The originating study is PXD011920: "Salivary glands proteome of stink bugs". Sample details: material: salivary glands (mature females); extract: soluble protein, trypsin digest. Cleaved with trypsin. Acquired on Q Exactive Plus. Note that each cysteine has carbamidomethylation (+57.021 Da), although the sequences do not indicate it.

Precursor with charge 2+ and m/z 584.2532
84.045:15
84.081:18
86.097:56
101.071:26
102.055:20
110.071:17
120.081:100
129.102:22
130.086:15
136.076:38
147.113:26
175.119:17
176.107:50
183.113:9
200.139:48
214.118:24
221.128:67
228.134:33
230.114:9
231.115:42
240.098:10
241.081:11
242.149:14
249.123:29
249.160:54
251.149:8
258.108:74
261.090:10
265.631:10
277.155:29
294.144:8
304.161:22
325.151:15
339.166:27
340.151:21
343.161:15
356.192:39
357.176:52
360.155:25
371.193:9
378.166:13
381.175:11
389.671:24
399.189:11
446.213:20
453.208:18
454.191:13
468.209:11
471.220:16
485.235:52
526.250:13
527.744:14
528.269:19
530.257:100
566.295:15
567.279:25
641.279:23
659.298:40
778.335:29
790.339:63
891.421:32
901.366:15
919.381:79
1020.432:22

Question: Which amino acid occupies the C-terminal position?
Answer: Arginine (R).

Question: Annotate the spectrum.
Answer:
- 120.081: F immonium
- 530.257: y4
- 919.381: y7
- 221.128: a2
- 790.339: y6
- 231.115: b2-H2O
- 659.298: y5
- 249.123: b2
- 360.155: b3-H2O
- 304.161: y2
- 1020.432: y8
- 102.055: E immonium
- 175.119: y1
- 84.045: E-H2O immonium
- 901.366: y7-H2O
- 378.166: b3
- 265.631: y4++

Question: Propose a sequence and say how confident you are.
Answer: FTEMEPEER, firm

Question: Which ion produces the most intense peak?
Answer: m/z 120.081 represents F immonium, namely the immonium ion of phenylalanine.

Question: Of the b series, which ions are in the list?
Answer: b2 and b3.

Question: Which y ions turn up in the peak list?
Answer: y1, y2, y4, y5, y6, y7 and y8.